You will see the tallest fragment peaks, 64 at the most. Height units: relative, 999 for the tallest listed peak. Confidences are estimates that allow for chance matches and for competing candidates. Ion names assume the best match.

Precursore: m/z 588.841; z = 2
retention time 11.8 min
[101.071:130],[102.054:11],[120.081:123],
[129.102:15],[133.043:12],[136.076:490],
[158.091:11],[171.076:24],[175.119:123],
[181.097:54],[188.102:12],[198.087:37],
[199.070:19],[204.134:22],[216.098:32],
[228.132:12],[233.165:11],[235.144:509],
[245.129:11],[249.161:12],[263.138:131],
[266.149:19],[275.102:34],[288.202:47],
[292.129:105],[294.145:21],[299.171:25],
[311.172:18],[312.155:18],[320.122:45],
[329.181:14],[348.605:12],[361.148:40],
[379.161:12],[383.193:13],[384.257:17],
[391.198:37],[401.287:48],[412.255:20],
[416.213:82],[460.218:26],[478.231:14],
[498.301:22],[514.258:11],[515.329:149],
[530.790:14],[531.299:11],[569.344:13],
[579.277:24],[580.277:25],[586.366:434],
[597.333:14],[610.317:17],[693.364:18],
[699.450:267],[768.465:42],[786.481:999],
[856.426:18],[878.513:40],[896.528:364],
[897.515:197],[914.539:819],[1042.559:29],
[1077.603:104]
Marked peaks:
175.119  y1 +R
288.202  y2 +I
401.287  y3 +L
515.329  y4 +N
586.366  y5 +A
699.450  y6 +L
786.481  y7 +S
914.539  y8 +Q
1077.603  y9 +Y
263.138  b2 +VY
391.198  b3 +Q
478.231  b4 +S
158.091  y1-17
384.257  y3-17
498.301  y4-17
569.344  y5-17
768.465  y7-18
896.528  y8-18
897.515  y8-17
530.790  y9-17^2
245.129  b2-18
460.218  b4-18
235.144  a2
188.102  internal QS-28
198.087  internal QS-18
216.098  internal QS
228.132  internal NL
292.129  internal YQ
299.171  internal LAN
311.172  internal QSL-18
329.181  internal QSL
361.148  internal YQS-18
379.161  internal YQS
412.255  internal LANL
101.071  immonium Q
136.076  immonium Y
Interpretation: VYQSLANLIR
Reliability: high
Calculated monoisotopic mass: 1175.6663 Da; Share of listed intensity explained: 88%; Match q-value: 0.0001; Precursor neutral mass: 1175.667 Da; Order not fixed by the main ion series: none

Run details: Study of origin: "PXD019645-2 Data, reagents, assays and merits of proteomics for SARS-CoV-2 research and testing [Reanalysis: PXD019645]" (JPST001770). The proteins had been digested by trypsin. MS/MS acquired on Orbitrap Fusion Lumos.